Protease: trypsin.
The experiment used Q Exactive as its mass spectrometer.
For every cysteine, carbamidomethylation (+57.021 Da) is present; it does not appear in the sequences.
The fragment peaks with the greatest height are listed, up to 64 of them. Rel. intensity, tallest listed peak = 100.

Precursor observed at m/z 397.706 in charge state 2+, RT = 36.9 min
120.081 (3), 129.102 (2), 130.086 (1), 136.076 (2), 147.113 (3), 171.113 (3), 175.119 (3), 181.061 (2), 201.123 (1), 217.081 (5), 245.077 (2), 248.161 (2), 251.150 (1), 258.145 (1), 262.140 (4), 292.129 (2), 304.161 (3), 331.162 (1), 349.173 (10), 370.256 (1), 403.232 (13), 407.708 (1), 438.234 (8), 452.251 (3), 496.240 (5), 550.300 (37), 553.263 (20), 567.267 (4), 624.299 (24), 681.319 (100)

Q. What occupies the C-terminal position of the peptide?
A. Lysine (K).

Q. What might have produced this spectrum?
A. {"LGAGFSDK": "99%"}

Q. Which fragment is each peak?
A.
147.113,y1
262.140,y2
349.173,y3
496.240,y4
553.263,y5
624.299,y6
681.319,y7
171.113,b2
129.102,y1-H2O
130.086,y1-NH3
331.162,y3-H2O
292.129,internal GFS
120.081,Imm-F

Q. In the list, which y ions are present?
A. y1, y2, y3, y4, y5, y6 and y7.

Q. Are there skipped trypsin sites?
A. None present.

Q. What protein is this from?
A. Trifunctional enzyme subunit beta, mitochondrial (HADHB, P55084), residues 121 to 128.

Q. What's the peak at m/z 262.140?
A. The peak at m/z 262.140 belongs to y2, i.e. the last 2 residues (DK), charge 1+.